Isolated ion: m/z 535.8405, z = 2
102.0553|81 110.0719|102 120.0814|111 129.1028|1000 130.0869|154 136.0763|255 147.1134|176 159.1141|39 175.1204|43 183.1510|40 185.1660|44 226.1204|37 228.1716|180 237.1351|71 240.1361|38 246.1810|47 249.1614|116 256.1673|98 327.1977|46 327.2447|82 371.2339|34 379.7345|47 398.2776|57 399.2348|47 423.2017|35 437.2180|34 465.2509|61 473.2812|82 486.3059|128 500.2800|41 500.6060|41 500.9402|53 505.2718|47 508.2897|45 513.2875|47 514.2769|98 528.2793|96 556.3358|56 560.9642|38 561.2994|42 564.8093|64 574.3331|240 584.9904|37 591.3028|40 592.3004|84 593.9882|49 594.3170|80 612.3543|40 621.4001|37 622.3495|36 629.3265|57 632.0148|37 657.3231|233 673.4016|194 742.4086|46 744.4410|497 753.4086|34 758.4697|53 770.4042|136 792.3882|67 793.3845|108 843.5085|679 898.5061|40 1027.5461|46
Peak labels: 175.1204: y1; 473.2812: y5; 574.3331: y6; 673.4016: y7; 744.4410: y8; 843.5085: y9; 486.3059: y10 2+; 228.1716: b2; 398.2776: b4; 399.2348: y4-NH3
ID: VKVAVTGALGR
Estimated confidence: 0.99
PTMs: none
Calculated mass: 1069.6608 Da
Matched intensity: 31%
Protein match: 4-hydroxy-tetrahydrodipicolinate reductase (dapB, Q6LYR5)
Residues: 2-12
Likely interfering peptide: RIEEELKEPQKHYVLVK, charge 4, m/z 535.31; its peaks: 147.1134: y1; 246.1810: y2; 528.2793: b4; 621.4001: y5; 657.3231: b5; 770.4042: b6; 898.5061: b7; 1027.5461: b8

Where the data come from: The study's record names Nitratidesulfovibrio vulgaris str. Hildenborough and Methanococcus maripaludis S2. Digestion was done with trypsin. These are HCD spectra acquired on Orbitrap Exploris 480.